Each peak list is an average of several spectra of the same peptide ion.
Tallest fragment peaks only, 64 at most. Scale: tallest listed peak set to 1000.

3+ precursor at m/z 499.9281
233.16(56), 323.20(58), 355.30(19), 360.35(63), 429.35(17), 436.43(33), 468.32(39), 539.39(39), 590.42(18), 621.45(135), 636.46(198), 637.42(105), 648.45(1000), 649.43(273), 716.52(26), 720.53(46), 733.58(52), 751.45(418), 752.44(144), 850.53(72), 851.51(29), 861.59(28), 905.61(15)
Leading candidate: SRGLAYVDFLDNK (high)
Modified residues: none
Calculated mass: 1496.7623 Da
Stretches of unproven order: S1-Y6, F9-K13
Peak identities:
233.16(56) [none], 323.20(58) [none], 355.30(19) [none], 360.35(63) [none], 429.35(17) [none], 436.43(33) [none], 468.32(39) [b_5-NH3+], 539.39(39) [none], 590.42(18) [none], 621.45(135) [none], 636.46(198) [y_5+], 637.42(105) [y_5+ isotope], 648.45(1000) [b_6+], 649.43(273) [b_6+ isotope], 716.52(26) [none], 720.53(46) [none], 733.58(52) [y_6-H2O+], 751.45(418) [y_6+], 752.44(144) [y_6+ isotope], 850.53(72) [y_7+], 851.51(29) [y_7+ isotope], 861.59(28) [none], 905.61(15) [none]

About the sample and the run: In terms of species, the sample is from Zea mays. The data were collected using HCD fragmentation. Low-resolution MS/MS; allow 0.5 m/z on fragment masses.